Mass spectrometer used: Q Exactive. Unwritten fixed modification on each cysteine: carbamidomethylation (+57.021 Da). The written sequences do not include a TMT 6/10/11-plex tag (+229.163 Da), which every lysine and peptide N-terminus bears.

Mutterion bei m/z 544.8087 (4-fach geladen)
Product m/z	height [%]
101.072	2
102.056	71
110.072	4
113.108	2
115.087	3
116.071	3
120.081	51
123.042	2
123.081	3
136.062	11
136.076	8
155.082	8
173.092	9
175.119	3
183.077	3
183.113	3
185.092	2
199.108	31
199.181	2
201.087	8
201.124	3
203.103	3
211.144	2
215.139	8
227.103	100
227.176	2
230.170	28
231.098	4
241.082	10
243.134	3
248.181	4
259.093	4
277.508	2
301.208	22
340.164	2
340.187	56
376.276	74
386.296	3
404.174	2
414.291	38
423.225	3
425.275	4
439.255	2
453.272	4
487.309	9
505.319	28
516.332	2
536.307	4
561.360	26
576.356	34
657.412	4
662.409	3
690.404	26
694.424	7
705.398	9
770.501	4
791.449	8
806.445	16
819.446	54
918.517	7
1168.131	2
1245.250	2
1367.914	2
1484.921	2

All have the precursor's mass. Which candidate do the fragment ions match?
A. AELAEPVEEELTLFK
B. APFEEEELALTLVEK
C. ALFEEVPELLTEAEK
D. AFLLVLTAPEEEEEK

Option: C; peptide: ALFEEVPELLTEAEK.

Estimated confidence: 0.99
Peak annotations:
immonium E	102.056
immonium F	120.081
int EA-28	173.092
int EA-18	183.077
int PE-28	199.108
int LL-28	199.181
int EA	201.087
int TE-28	203.103
int LT	215.139
int PE	227.103
int LL	227.176
cleaved tag	230.170
int TE	231.098
int EE-18	241.082
int EL	243.134
int EE	259.093
b1	301.208
int PEL	340.187
y1	376.276
a2	386.296
b2	414.291
int VPEL	439.255
int PELL	453.272
y2-18	487.309
y2	505.319
b3	561.360
y3	576.356
a4	662.409
b4	690.404
y4	705.398
a5	791.449
y5	806.445
b5	819.446
b6	918.517